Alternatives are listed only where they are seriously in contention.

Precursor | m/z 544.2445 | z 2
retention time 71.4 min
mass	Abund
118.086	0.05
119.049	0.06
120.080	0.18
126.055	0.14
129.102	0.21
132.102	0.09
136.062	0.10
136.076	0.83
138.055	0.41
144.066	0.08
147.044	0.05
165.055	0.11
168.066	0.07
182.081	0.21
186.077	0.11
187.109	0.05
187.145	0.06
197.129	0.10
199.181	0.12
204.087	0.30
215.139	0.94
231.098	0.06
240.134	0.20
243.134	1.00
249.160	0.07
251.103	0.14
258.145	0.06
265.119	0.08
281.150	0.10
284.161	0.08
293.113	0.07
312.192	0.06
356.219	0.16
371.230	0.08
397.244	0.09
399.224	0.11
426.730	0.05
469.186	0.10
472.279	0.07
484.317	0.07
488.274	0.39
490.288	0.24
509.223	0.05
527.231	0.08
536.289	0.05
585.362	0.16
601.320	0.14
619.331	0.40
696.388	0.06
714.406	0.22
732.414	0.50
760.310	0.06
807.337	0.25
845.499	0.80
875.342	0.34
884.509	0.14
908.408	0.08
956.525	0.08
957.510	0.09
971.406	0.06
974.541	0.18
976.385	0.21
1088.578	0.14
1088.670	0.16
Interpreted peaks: 118.086 [y1 +V]; 281.150 [y2 +Y]; 258.145 [b2 +KE]; 807.337 [b7]; 240.134 [b2-H2O]; 136.076 [Imm-Y]
First choice: KEASMMEYV
Probability correct: 85%
Chemical formula: C46H74N10O16S2 | Theoretical neutral mass: 1086.4726 Da | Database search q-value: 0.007 | Protein: Cytoplasmic FMR1-interacting protein 1 (CYFIP1, Q7L576) | Residues: 656-664 | Precursor neutral mass: 1086.474 Da | Order not fixed by the main ion series: K1-E2, A3-E7

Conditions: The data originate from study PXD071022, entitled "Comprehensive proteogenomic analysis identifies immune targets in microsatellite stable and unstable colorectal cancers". Organism(s): Homo sapiens. The sample: material: primary tumor tissue (large intestine); clinical group: mucinous adenocarcinoma; extract: HLA class I peptides (W6/32 immunoprecipitation). These peptides were analyzed without prior protease digestion. Analysis was carried out on Orbitrap Ascend.